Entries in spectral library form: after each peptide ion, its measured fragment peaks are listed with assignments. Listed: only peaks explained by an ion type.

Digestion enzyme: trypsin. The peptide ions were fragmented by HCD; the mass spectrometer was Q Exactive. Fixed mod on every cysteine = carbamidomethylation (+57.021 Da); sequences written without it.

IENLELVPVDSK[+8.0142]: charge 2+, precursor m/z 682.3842
```text
102.056; 162 [imm. E]
137.117; 172 [y(1)-H2O]
155.128; 112 [y(1)]
197.129; 45 [int. VP]
200.139; 208 [int. NL-CO]
215.139; 311 [a(2)]
228.134; 172 [int. NL]
242.158; 140 [y(2)]
243.134; 444 [b(2)]
312.156; 188 [int. PVD]
357.180; 507 [b(3)]
399.187; 140 [int. PVDS]
470.261; 77 [b(4)]
535.295; 62 [y(5)-H2O]
553.309; 1000 [y(5)]
652.372; 173 [y(6)]
765.456; 164 [y(7)]
894.499; 182 [y(8)]
1007.568; 50 [b(9)]
```
Confidence: 99%

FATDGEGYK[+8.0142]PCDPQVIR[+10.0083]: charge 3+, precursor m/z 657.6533
```text
101.072; 28 [imm. Q]
102.056; 23 [imm. E]
120.081; 1000 [imm. F]
136.076; 151 [imm. Y]
155.081; 20 [int. AT-H2O]
159.077; 22 [int. GE-CO]
173.092; 20 [int. AT]
185.128; 139 [y(1)]
187.071; 58 [int. GE]
189.088; 18 [int. TD-CO]
191.118; 408 [a(2)]
199.072; 20 [int. TD-H2O]
217.083; 23 [int. TD]
219.113; 269 [b(2)]
226.119; 19 [int. PQ]
298.212; 16 [y(2)]
300.180; 15 [int. YK[+8.0142]]
320.161; 18 [b(3)]
397.284; 17 [y(3)]
407.160; 27 [int. GEGY]
497.757; 21 [y(8)^2+]
622.392; 444 [y(5)]
675.851; 26 [y(11)^2+]
676.353; 28 [y(11)^2+ M+1]
737.415; 19 [y(6)]
768.878; 78 [y(13)^2+]
826.393; 71 [y(14)^2+]
876.918; 131 [y(15)^2+]
912.440; 26 [y(16)^2+]
994.503; 304 [y(8)]
1130.607; 47 [y(9)]
```
Confidence: 99%